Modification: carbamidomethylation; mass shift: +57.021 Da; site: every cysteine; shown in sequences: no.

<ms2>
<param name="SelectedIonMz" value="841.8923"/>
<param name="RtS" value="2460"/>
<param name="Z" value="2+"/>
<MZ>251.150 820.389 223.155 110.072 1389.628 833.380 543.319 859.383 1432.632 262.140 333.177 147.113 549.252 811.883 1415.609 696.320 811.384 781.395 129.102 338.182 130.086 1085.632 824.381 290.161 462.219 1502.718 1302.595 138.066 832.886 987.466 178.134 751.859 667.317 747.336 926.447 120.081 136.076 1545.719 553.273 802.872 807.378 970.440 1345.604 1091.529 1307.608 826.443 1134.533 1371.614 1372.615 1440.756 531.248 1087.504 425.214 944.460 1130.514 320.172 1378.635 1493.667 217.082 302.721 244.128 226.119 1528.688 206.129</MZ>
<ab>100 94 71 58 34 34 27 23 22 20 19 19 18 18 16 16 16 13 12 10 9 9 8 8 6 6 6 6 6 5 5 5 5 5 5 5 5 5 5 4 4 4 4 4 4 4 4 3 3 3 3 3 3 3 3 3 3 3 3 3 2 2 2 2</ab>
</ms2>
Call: HLSSQNR[+0.9840]YFSEADK (98%)
Chemical formula: C72H107N21O26
Precursor error: +0.3 ppm
Explained intensity: 62%
Organism: Homo sapiens
Fragment ions: H immonium at 110.07; F immonium at 120.08; y1-H2O at 129.10; y1-NH3 at 130.09; Y immonium at 136.08; y1 at 147.11; internal SE at 217.08; a2 at 223.16; y2-H2O at 244.13; b2 at 251.15; y2 at 262.14; b3-H2O at 320.17; y3 at 333.18; b3 at 338.18; b4 at 425.21; y4 at 462.22; y5 at 549.25; b5 at 553.27; b6 at 667.32; y6 at 696.32; b7-NH3 at 807.38; p-H2O²⁺ at 832.89; p-NH3²⁺ at 833.38; y7 at 859.38; b8-NH3 at 970.44; b8 at 987.47; y9 at 1130.51; b9 at 1134.53; y11 at 1345.60; y12-NH3 at 1415.61; y12 at 1432.63; y13-NH3 at 1528.69; y13 at 1545.72

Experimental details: Species sampled: Homo sapiens. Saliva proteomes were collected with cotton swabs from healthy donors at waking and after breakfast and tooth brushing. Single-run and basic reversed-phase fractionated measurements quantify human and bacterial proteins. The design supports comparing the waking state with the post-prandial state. The protease here was trypsin. Fragmented by HCD.